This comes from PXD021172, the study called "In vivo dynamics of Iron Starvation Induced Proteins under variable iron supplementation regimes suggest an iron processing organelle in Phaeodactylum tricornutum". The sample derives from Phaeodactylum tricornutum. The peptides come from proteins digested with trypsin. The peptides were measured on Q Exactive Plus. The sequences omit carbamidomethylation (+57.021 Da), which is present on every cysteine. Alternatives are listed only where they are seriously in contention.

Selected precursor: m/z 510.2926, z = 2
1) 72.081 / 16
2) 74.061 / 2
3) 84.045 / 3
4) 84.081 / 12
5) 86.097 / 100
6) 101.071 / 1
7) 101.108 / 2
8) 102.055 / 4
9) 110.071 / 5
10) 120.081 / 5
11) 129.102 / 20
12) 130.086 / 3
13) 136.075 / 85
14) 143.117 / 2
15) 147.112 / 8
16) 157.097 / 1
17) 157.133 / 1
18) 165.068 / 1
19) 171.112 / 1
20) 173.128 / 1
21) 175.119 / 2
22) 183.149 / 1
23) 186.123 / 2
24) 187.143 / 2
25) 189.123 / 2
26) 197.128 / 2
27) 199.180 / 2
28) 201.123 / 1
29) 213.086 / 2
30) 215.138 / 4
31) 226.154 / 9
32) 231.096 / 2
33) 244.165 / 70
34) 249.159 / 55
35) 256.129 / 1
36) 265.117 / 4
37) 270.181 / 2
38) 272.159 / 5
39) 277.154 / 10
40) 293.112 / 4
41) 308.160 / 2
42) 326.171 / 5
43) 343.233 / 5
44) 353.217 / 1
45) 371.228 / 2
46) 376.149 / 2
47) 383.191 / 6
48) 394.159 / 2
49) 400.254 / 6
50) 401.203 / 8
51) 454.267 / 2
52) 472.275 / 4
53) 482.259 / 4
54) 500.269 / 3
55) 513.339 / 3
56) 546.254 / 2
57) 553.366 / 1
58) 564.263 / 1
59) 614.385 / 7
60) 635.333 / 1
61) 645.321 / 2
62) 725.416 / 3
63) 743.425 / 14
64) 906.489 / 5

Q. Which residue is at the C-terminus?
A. Lysine [K].

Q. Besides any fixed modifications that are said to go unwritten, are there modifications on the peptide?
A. Negative.

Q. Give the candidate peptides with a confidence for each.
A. LYETLGVPK (very high)

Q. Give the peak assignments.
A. 86.097 -> L/I immonium | 136.075 -> Y immonium | 244.165 -> y2 | 249.159 -> a2 | 129.102 -> y1-H2O | 72.081 -> V immonium | 743.425 -> y7 | 84.081 -> K-NH3 immonium | 277.154 -> b2 | 226.154 -> y2-H2O | 147.112 -> y1 | 401.203 -> internal-ETLG | 614.385 -> y6 | 400.254 -> y4 | 343.233 -> y3 | 906.489 -> y8 | 272.159 -> internal-TLG | 293.112 -> internal-YE | 215.138 -> internal-TL | 102.055 -> E immonium | 265.117 -> internal-YE-CO | 130.086 -> y1-NH3 | 513.339 -> y5 | 84.045 -> E-H2O immonium | 725.416 -> y7-H2O | 74.061 -> T immonium | 143.117 -> internal-LG-CO | 394.159 -> internal-YET | 270.181 -> internal-LGV | 371.228 -> internal-TLGV | 101.108 -> K immonium | 213.086 -> internal-ET-H2O | 376.149 -> internal-YET-H2O | 187.143 -> internal-TL-CO | 197.128 -> internal-VP | 231.096 -> internal-ET | 157.097 -> internal-GV | 171.112 -> internal-LG

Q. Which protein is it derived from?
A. J domain-containing protein (PTTT1_LOCUS18015, A0A8J9X5S7), residues 16 to 24.

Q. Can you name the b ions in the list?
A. b2.

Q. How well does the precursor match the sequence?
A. theoretical_mz=510.2922; error=+0.7 ppm.